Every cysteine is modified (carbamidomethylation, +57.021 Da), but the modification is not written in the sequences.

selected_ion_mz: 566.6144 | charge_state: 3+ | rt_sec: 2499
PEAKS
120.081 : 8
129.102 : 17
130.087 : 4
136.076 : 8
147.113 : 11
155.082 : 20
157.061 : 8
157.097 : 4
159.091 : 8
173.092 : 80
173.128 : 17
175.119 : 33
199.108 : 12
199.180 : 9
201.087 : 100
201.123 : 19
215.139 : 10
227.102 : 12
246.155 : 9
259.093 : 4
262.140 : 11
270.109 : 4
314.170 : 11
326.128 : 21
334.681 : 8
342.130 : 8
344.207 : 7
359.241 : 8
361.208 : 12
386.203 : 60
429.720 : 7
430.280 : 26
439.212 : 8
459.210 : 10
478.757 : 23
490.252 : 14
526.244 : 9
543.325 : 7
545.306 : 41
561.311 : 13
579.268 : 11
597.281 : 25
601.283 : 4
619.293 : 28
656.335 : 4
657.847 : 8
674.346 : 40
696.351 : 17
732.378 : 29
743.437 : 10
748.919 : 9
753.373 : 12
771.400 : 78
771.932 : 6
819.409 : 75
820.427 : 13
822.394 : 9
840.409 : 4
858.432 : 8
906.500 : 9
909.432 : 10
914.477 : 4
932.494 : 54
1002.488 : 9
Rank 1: MGHLSAVGSSPEDALAR
Confidence in the match: 99%
Calculated mass: 1696.8203 Da; Explained intensity: 39%; Bonds covered: 14 of 16; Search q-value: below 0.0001; Taxon: Myxococcus xanthus; Order not fixed by the main ion series: M1-H3
Peak annotations: y1 at 175.12; y2 at 246.16; y3 at 359.24; y4 at 430.28; y5 at 545.31; y6 at 674.35; y7 at 771.40; y7 2+ at 386.20; y8 at 858.43; y8 2+ at 429.72; y10 at 1002.49; b3 at 326.13; b4 at 439.21; b5 at 526.24; b6 at 597.28; b7 at 696.35; b8 at 753.37; b9 at 840.41; y6-H2O at 656.34; b6-H2O at 579.27; b9-H2O at 822.39; b10-H2O at 909.43; internal PED at 342.13
Probable second peptide in the scan: AELSIEEVDK/2 at m/z 566.79, with y1 at 147.11; b2 at 201.09; y2 at 262.14; b3 at 314.17; y3 at 361.21; y4 at 490.25; y5 at 619.29; y6 at 732.38; y7 at 819.41; y8 at 932.49

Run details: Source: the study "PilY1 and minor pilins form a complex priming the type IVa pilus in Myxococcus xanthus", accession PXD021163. Species sampled: Myxococcus xanthus DK 1622. Recorded for this sample: strain: DK1622 derivative. The proteins had been digested by trypsin. The mass spectrometer used for acquisition was Q Exactive.